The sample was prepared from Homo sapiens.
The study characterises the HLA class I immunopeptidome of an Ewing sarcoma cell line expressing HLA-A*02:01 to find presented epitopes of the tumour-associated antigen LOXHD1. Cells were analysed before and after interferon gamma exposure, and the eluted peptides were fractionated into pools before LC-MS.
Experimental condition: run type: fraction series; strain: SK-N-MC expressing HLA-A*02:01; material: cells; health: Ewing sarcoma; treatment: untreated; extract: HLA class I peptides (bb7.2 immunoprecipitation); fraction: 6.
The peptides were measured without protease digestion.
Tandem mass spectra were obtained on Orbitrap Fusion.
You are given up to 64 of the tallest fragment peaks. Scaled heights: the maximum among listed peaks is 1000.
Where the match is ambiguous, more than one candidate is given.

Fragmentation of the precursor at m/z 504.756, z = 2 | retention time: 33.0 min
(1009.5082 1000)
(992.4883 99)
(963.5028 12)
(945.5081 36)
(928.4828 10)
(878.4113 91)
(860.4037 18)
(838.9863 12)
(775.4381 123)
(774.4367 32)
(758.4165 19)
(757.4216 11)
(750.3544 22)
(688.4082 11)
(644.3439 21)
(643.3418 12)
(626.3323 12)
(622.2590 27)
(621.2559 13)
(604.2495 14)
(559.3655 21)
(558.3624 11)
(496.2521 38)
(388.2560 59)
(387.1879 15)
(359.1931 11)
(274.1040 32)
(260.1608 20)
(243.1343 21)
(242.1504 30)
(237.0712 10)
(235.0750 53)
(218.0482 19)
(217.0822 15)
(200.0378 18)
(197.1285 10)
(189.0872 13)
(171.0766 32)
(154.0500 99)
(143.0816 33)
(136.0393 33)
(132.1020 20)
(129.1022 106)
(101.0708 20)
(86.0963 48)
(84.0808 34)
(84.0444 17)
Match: SM[Oxidation]SEGIKQL, 0.90
Modifications: oxidation on M2
Calculated monoisotopic mass: 1007.4957 Da
Share of listed intensity explained: 17%
Cleavages seen: 5 of 8
Precursor neutral mass: 1007.497 Da
Ions assigned: 388.2560 y3, 235.0750 b2, 86.0963 imm. L/I, 84.0808 imm. K-NH3, 774.4367 y7, 171.0766 b2-CH4SO, 242.1504 y2-H2O, 243.1343 y2-NH3, 101.0708 imm. Q, 132.1020 y1, 260.1608 y2, 84.0444 imm. E-H2O, 621.2559 b6, 558.3624 y5